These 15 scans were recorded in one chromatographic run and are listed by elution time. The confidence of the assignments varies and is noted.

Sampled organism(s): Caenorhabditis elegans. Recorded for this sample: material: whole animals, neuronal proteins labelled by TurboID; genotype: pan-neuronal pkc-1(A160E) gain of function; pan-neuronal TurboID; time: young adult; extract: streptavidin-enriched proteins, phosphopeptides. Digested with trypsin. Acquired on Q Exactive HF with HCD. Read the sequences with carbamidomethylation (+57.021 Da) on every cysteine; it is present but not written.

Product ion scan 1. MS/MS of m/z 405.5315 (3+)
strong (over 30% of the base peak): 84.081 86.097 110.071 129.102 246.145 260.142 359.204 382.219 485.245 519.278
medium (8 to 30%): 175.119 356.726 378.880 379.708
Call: RGPAHIGS[Phospho]PSR, firm
Chemical formula: C47H80N19O17P
Precursor error: +0.8 ppm
Backbone bonds with an ion: 4 of 10
Measured neutral mass: 1213.573 Da
Interpreted peaks:
| m/z | ion |
|---|---|
| 86.10 | L/I immonium |
| 110.07 | H immonium |
| 175.12 | y(1) |
| 260.14 | b(5)++ |
| 359.20 | y(3) |
| 379.71 | b(8)-H3PO4++ |
| 382.22 | b(4) |
| 485.25 | y(5)-H3PO4 |
| 519.28 | b(5) |

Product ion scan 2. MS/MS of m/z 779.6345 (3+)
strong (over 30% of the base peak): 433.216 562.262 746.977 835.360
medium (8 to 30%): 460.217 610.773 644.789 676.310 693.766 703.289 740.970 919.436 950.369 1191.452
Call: RFEENKDEGDS[Phospho]DGSEESGNR, good
Chemical formula: C87H134N29O45P
Precursor error: -0.4 ppm
Backbone bonds with an ion: 7 of 19
Measured neutral mass: 2335.882 Da
Interpreted peaks:
| m/z | ion |
|---|---|
| 433.22 | b(3) |
| 460.22 | b(7)++ |
| 562.26 | b(4) |
| 610.77 | b(10)++ |
| 676.31 | b(5) |
| 746.98 | precursor-H3PO4+++ |
| 835.36 | y(8) |
| 919.44 | b(7) |
| 950.37 | y(9) |
| 1191.45 | y(12)-H3PO4 |

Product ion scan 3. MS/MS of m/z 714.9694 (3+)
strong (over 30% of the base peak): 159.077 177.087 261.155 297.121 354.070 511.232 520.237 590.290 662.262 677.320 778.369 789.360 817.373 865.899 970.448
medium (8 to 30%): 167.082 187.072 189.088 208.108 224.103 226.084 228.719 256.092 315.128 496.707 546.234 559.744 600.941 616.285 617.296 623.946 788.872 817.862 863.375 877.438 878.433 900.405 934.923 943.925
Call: ASSS[Phospho]PGPSRDDEVTSSQNNK, good; or ASS[Phospho]SPGPSRDDEVTSSQNNK, speculative
The site of the modification is ambiguous.
Chemical formula: C80H132N27O40P
Precursor error: +0.1 ppm
Backbone bonds with an ion: 8 of 19
Measured neutral mass: 2141.886 Da
Interpreted peaks, taking the likeliest candidate:
| m/z | ion |
|---|---|
| 159.08 | b(2) |
| 189.09 | internal TS |
| 261.16 | y(2) |
| 315.13 | b(4)-H3PO4 |
| 590.29 | y(5) |
| 677.32 | y(6) |
| 778.37 | y(7) |
| 817.37 | y(15)++ |
| 865.90 | y(16)++ |
| 877.44 | y(8) |
| 900.41 | y(17)-H3PO4++ |
| 943.93 | y(18)-H3PO4++ |

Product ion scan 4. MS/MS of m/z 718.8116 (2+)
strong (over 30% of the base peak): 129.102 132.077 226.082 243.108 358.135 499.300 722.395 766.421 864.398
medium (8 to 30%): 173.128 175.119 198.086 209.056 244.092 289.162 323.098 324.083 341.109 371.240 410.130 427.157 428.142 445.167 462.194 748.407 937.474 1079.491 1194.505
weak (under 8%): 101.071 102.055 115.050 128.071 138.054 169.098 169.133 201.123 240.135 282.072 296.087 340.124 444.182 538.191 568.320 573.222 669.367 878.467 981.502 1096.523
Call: NQDSQPTS[Phospho]PINR, good
Chemical formula: C54H90N19O25P
Precursor error: -0.4 ppm
Backbone bonds with an ion: 7 of 11
Measured neutral mass: 1435.609 Da
Interpreted peaks:
| m/z | ion |
|---|---|
| 101.07 | Q immonium |
| 175.12 | y(1) |
| 226.08 | b(2)-NH3 |
| 243.11 | b(2) |
| 244.09 | internal QD |
| 289.16 | y(2) |
| 340.12 | b(3)-H2O |
| 341.11 | b(3)-NH3 |
| 358.14 | b(3) |
| 427.16 | b(4)-H2O |
| 428.14 | b(4)-NH3 |
| 445.17 | b(4) |
| 499.30 | y(4) |
| 568.32 | y(5)-H3PO4 |
| 573.22 | b(5) |
| 669.37 | y(6)-H3PO4 |
| 766.42 | y(7)-H3PO4 |
| 864.40 | y(7) |
| 981.50 | y(9)-H3PO4 |
| 1079.49 | y(9) |
| 1194.51 | y(10) |

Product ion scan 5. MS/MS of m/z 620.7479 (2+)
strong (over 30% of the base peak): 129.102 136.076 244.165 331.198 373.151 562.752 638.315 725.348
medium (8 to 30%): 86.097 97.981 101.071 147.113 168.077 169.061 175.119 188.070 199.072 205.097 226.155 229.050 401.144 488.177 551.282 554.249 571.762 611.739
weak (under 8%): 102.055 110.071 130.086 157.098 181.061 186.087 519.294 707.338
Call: QGS[Phospho]YSSGYSPK, good
Chemical formula: C50H74N13O22P
Precursor error: +0.3 ppm
Backbone bonds with an ion: 7 of 10
Measured neutral mass: 1239.481 Da
Interpreted peaks:
| m/z | ion |
|---|---|
| 101.07 | a(1) |
| 129.10 | y(1)-H2O |
| 130.09 | y(1)-NH3 |
| 136.08 | Y immonium |
| 147.11 | y(1) |
| 168.08 | b(2)-H2O |
| 169.06 | b(2)-NH3 |
| 186.09 | b(2) |
| 226.16 | y(2)-H2O |
| 244.17 | y(2) |
| 331.20 | y(3) |
| 551.28 | y(5) |
| 571.76 | precursor-H3PO4++ |
| 611.74 | precursor-H2O++ |
| 638.32 | y(6) |
| 707.34 | y(7)-H2O |
| 725.35 | y(7) |

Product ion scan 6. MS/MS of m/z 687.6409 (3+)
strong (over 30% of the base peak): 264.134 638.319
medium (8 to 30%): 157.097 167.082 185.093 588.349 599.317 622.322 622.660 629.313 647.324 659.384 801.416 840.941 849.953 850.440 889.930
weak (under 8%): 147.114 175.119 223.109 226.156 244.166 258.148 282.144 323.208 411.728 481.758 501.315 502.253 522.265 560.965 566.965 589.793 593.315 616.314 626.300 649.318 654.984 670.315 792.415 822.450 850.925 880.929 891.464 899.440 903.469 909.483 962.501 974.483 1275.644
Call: SPPPKT[Phospho]PSEAS[Phospho]YASTRPK, tentative; or S[Phospho]PPPKTPSEAS[Phospho]YASTRPK, speculative; or SPPPKT[Phospho]PS[Phospho]EASYASTRPK, speculative
The site of the modification is ambiguous.
Measured neutral mass: 2059.901 Da
Interpreted peaks, taking the likeliest candidate:
| m/z | ion |
|---|---|
| 147.11 | y(1) |
| 157.10 | a(2) |
| 167.08 | b(2)-H2O |
| 185.09 | b(2) |
| 226.16 | y(2)-H2O |
| 244.17 | y(2) |
| 264.13 | b(3)-H2O |
| 282.14 | b(3) |
| 323.21 | internal PPK |
| 411.73 | y(7)++ |
| 481.76 | y(9)-H3PO4++ |
| 501.32 | y(4) |
| 588.35 | y(5) |
| 589.79 | y(11)-H3PO4++ |
| 638.32 | y(12)-H3PO4++ |
| 654.98 | precursor-H3PO4+++ |
| 659.38 | y(6) |
| 822.45 | y(7) |
| 889.93 | y(16)-H3PO4++ |
| 891.46 | y(8)-H3PO4 |
| 903.47 | b(9)-H3PO4 |
| 962.50 | y(9)-H3PO4 |
| 974.48 | b(10)-H3PO4 |
| 1275.64 | y(12)-H3PO4 |

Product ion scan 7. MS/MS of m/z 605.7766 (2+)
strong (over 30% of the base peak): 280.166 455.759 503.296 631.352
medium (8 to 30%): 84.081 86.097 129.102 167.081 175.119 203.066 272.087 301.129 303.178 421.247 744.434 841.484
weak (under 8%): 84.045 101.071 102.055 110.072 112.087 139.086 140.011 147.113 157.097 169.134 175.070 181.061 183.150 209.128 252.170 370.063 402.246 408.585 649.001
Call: SDS[Phospho]PLQTVQR, firm
Chemical formula: C46H80N15O21P
Precursor error: -0.4 ppm
Backbone bonds with an ion: 8 of 9
Measured neutral mass: 1209.539 Da
Interpreted peaks:
| m/z | ion |
|---|---|
| 84.05 | Q-NH3 immonium |
| 86.10 | L/I immonium |
| 101.07 | Q immonium |
| 112.09 | R-NH3 immonium |
| 175.07 | a(2) |
| 175.12 | y(1) |
| 203.07 | b(2) |
| 272.09 | b(3)-H3PO4 |
| 303.18 | y(2) |
| 370.06 | b(3) |
| 402.25 | y(3) |
| 421.25 | y(7)++ |
| 455.76 | y(8)-H3PO4++ |
| 503.30 | y(4) |
| 631.35 | y(5) |
| 744.43 | y(6) |
| 841.48 | y(7) |

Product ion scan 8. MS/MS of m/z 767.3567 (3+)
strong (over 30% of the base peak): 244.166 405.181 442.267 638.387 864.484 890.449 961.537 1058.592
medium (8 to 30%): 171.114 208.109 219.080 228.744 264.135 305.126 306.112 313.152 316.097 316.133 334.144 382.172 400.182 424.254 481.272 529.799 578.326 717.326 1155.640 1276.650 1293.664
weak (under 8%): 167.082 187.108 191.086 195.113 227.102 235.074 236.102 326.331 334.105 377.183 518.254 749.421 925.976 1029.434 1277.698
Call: VSM[Oxidation]APSQSSSS[Phospho]PPPPEPVPTPK, tentative; or VSM[Oxidation]APSQSSS[Phospho]SPPPPEPVPTPK, speculative; or VSM[Oxidation]APSQSS[Phospho]SSPPPPEPVPTPK, speculative; or VSM[Oxidation]APSQS[Phospho]SSSPPPPEPVPTPK, speculative
The site of the modification is ambiguous.
Measured neutral mass: 2299.048 Da
Interpreted peaks, taking the likeliest candidate:
| m/z | ion |
|---|---|
| 187.11 | b(2) |
| 191.09 | internal M[Oxidation]A-CO |
| 195.11 | internal PP |
| 219.08 | internal M[Oxidation]A |
| 227.10 | internal PE |
| 235.07 | internal SM[Oxidation] |
| 244.17 | y(2) |
| 306.11 | internal SM[Oxidation]A |
| 313.15 | internal PSQ |
| 316.13 | b(3)-H2O |
| 334.14 | b(3) |
| 377.18 | a(4) |
| 400.18 | internal PSQS |
| 405.18 | b(4) |
| 424.25 | y(4)-H2O |
| 442.27 | y(4) |
| 481.27 | y(9)++ |
| 529.80 | y(10)++ |
| 578.33 | y(11)++ |
| 638.39 | y(6) |
| 717.33 | b(7) |
| 749.42 | y(7)-H2O |
| 864.48 | y(8) |
| 961.54 | y(9) |
| 1058.59 | y(10) |
| 1155.64 | y(11) |

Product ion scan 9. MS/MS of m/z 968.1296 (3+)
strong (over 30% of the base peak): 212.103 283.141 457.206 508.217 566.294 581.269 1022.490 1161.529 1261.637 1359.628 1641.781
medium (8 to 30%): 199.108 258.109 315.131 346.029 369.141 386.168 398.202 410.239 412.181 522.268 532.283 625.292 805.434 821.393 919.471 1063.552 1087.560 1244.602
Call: AQDAAPAPASAAPAAPNAPTPTAQQQPS[Phospho]PK, good
Chemical formula: C121H193N36O45P
Precursor error: +0.4 ppm
Backbone bonds with an ion: 9 of 29
Measured neutral mass: 2901.367 Da
Interpreted peaks:
| m/z | ion |
|---|---|
| 199.11 | internal PT |
| 212.10 | internal PN |
| 258.11 | internal DAA |
| 283.14 | internal APN |
| 315.13 | b(3) |
| 369.14 | b(4)-NH3 |
| 386.17 | b(4) |
| 398.20 | internal PTAQ |
| 410.24 | y(4)-H3PO4 |
| 457.21 | b(5) |
| 508.22 | y(4) |
| 522.27 | internal PAAPNA |
| 532.28 | y(10)-H3PO4++ |
| 581.27 | y(10)++ |
| 625.29 | b(7) |
| 821.39 | y(15)++ |
| 1022.49 | b(12) |
| 1063.55 | y(10)-H3PO4 |
| 1161.53 | y(10) |
| 1244.60 | b(15)-NH3 |
| 1261.64 | b(15) |
| 1359.63 | y(12) |
| 1641.78 | y(15) |

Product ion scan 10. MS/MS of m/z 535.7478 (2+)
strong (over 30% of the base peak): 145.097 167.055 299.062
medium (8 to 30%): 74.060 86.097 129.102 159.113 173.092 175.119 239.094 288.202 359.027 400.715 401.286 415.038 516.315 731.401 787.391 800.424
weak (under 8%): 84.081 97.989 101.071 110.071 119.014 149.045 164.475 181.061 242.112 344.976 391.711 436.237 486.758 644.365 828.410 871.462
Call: TAS[Phospho]SQDLLR, firm
Chemical formula: C40H72N13O19P
Precursor error: +0.5 ppm
Backbone bonds with an ion: 7 of 8
Measured neutral mass: 1069.481 Da
Interpreted peaks:
| m/z | ion |
|---|---|
| 74.06 | a(1) |
| 86.10 | L/I immonium |
| 101.07 | Q immonium |
| 145.10 | a(2) |
| 173.09 | b(2) |
| 175.12 | y(1) |
| 242.11 | b(3)-H3PO4 |
| 288.20 | y(2) |
| 400.72 | y(7)-H3PO4++ |
| 401.29 | y(3) |
| 436.24 | y(8)-H3PO4++ |
| 486.76 | precursor-H3PO4++ |
| 516.32 | y(4) |
| 644.37 | y(5) |
| 731.40 | y(6) |
| 800.42 | y(7)-H3PO4 |
| 871.46 | y(8)-H3PO4 |

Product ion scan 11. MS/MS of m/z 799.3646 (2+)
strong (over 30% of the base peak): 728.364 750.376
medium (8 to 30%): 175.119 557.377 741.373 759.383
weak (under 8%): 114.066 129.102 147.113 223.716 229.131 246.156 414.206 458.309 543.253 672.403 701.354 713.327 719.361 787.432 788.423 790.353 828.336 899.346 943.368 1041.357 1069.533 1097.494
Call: [Acetyl]-TNRETS[Phospho]DDVVIAR, fair; or [Acetyl]-TNRET[Phospho]SDDVVIAR, speculative
The site of the modification is ambiguous.
Measured neutral mass: 1596.715 Da
Interpreted peaks, taking the likeliest candidate:
| m/z | ion |
|---|---|
| 175.12 | y(1) |
| 229.13 | y(2)-NH3 |
| 246.16 | y(2) |
| 414.21 | b(3) |
| 458.31 | y(4) |
| 543.25 | b(4) |
| 557.38 | y(5) |
| 672.40 | y(6) |
| 713.33 | b(6)-H3PO4 |
| 750.38 | precursor-H3PO4++ |
| 787.43 | y(7) |
| 790.35 | precursor-H2O++ |
| 943.37 | b(8)-H3PO4 |
| 1041.36 | b(8) |

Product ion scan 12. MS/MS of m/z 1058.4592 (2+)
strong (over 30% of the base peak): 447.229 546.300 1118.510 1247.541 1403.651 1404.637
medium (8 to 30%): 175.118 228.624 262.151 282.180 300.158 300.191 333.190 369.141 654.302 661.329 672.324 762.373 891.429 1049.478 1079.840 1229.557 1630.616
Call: VSLADEGVES[Phospho]GTETDVNASR, good
Chemical formula: C81H135N24O40P
Precursor error: +1.6 ppm
Backbone bonds with an ion: 11 of 19
Measured neutral mass: 2114.904 Da
Interpreted peaks:
| m/z | ion |
|---|---|
| 175.12 | y(1) |
| 262.15 | y(2) |
| 282.18 | b(3)-H2O |
| 300.16 | internal LAD |
| 300.19 | b(3) |
| 333.19 | y(3) |
| 447.23 | y(4) |
| 546.30 | y(5) |
| 654.30 | b(7)-H2O |
| 661.33 | y(6) |
| 672.32 | b(7) |
| 762.37 | y(7) |
| 891.43 | y(8) |
| 1049.48 | y(10) |
| 1118.51 | y(11)-H3PO4 |
| 1247.54 | y(12)-H3PO4 |
| 1403.65 | y(14)-H3PO4 |

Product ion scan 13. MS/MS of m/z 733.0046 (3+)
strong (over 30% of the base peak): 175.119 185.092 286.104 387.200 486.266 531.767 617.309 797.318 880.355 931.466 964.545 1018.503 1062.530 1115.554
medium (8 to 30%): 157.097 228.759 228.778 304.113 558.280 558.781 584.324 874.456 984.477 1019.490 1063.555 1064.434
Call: SARS[Phospho]SLDTPSPSGGSLMVPDR, tentative; or SARSS[Phospho]LDTPSPSGGSLMVPDR, tentative; or S[Phospho]ARSSLDTPSPSGGSLMVPDR, speculative
The site of the modification is ambiguous.
Measured neutral mass: 2195.992 Da
Interpreted peaks, taking the likeliest candidate:
| m/z | ion |
|---|---|
| 157.10 | internal PS-CO |
| 175.12 | y(1) |
| 185.09 | internal PS |
| 387.20 | y(3) |
| 486.27 | y(4) |
| 558.28 | y(11)++ |
| 558.78 | y(11)++ isotope |
| 617.31 | y(5) |
| 797.32 | b(7) |
| 880.36 | b(8)-H2O |
| 931.47 | y(9) |
| 984.48 | b(10)-H3PO4 |
| 1018.50 | y(10) |
| 1064.43 | b(10)-H2O |
| 1115.55 | y(11) |

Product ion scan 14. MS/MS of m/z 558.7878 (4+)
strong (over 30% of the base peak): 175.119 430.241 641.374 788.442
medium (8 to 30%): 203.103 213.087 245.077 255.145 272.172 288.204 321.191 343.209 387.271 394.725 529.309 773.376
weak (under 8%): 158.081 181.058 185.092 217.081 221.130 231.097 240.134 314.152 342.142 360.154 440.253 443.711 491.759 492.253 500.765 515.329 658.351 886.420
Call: EKLS[Phospho]PGTAKPSALVDEVSAPR, fair; or EKLSPGTAKPS[Phospho]ALVDEVSAPR, speculative; or EKLSPGT[Phospho]AKPSALVDEVSAPR, speculative
The site of the modification is ambiguous.
Measured neutral mass: 2231.122 Da
Interpreted peaks, taking the likeliest candidate:
| m/z | ion |
|---|---|
| 175.12 | y(1) |
| 185.09 | internal PS |
| 217.08 | internal DE-CO |
| 240.13 | b(2)-H2O |
| 245.08 | internal DE |
| 255.15 | y(2)-NH3 |
| 272.17 | y(2) |
| 343.21 | y(3) |
| 430.24 | y(4) |
| 440.25 | b(4)-H3PO4 |
| 529.31 | y(5) |
| 658.35 | y(6) |
| 773.38 | y(7) |

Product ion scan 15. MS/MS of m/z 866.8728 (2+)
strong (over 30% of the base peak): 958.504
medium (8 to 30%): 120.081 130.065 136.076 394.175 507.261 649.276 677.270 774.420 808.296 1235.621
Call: S[Phospho]GSWGGYPSPAVLSCK, tentative; or SGS[Phospho]WGGYPSPAVLSCK, tentative
The site of the modification is ambiguous.
Measured neutral mass: 1731.731 Da
Interpreted peaks, taking the likeliest candidate:
| m/z | ion |
|---|---|
| 136.08 | Y immonium |
| 394.18 | y(3) |
| 507.26 | y(4) |
| 677.27 | b(7)-H3PO4 |
| 774.42 | y(7) |
| 958.50 | y(9) |
| 1235.62 | y(12) |